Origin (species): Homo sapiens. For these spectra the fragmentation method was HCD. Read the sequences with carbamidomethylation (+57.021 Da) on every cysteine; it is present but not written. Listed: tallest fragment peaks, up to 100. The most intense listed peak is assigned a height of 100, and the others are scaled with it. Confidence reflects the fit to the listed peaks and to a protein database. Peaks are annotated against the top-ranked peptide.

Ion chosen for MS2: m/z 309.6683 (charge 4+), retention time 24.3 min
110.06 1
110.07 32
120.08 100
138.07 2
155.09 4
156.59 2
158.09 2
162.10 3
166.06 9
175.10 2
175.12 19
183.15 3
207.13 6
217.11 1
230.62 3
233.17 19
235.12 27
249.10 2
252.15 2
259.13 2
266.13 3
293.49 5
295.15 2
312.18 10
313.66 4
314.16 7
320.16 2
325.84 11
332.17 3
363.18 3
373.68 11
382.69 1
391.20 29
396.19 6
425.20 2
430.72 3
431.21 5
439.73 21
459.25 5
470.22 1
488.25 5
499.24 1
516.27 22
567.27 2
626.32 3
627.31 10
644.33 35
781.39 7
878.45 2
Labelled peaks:
ion	m/z
imm(F)	120.08
y5	644.33
imm(H)	110.07
y6 2+	391.20
PH internal	235.12
y4	516.27
y7 2+	439.73
a2	233.17
y1	175.12
y8 3+	325.84
y2	312.18
y5-NH3	627.31
y6	781.39
y5-NH3 2+	314.16
PH-CO internal	207.13
y7-NH3 2+	431.21
y7 3+	293.49
y3	459.25
y8 2+	488.25
HQ internal	266.13
PPH internal	332.17
PHQ internal	363.18
y2 2+	156.59
y2-NH3	295.15
y1-NH3	158.09
y7	878.45
PHQGF internal	567.27
HQGF internal	470.22
y4-NH3	499.24
y6-NH3 2+	382.69
Match: FLPPHQGFHR
Confidence in the match: secure, 99%
Next best: none close
Mods: none
Molecular formula: C59H82N18O12
Calculated mass: 1234.6360 Da
Mass error: +6.6 ppm
Bond coverage: 8 of 9
Protein: Arylsulfatase A (ARSA, P15289)
Location: 134-143
Organism: Homo sapiens
Observed mass: 1234.644 Da
Order taken from the database: F1-L2